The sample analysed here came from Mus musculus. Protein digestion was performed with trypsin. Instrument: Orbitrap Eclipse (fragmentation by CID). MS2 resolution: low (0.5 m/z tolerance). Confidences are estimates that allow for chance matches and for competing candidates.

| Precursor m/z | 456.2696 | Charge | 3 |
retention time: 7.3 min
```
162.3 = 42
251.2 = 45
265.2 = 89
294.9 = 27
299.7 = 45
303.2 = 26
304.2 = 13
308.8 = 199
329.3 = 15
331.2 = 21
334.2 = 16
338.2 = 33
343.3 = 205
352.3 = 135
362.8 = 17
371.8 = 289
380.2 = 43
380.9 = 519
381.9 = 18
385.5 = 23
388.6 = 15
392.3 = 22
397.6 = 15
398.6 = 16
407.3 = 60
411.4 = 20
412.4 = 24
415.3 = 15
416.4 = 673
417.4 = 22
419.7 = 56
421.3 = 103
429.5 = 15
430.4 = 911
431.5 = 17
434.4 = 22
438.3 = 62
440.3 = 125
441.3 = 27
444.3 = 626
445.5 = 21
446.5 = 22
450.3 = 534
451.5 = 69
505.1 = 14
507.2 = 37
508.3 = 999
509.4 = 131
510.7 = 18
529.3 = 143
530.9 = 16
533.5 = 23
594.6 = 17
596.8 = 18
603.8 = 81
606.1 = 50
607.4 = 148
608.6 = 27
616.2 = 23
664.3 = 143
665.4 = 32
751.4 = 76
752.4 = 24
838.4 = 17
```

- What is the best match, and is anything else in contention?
  (tmtpro)-SHSSGVGK(tmtpro) 99%

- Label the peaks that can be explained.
  265.2 (b_2²⁺), 308.8 (b_3²⁺), 343.3 (b_4-H2O²⁺), 352.3 (b_4²⁺), 371.8 (b_5-H2O²⁺), 380.9 (b_5²⁺), 392.3 (b_1), 419.7 (y_6²⁺), 421.3 (b_6-H2O²⁺), 430.4 (b_6²⁺), 450.3 (prec-H2O³⁺), 508.3 (y_2), 509.4 (y_2 iso1), 529.3 (b_2), 607.4 (y_3), 616.2 (b_3), 664.3 (y_4), 665.4 (y_4 iso1), 751.4 (y_5), 752.4 (y_5 iso1)

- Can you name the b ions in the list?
  b1, b2, b3, b4, b5 and b6.

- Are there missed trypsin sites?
  No missed cleavages.

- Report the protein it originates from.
  Histidine ammonia-lyase (Hal, P35492), residues 193 to 200.

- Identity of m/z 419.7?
  mz=419.7; ion=y_6²⁺; description=the last 6 residues (SSGVGK), charge 2+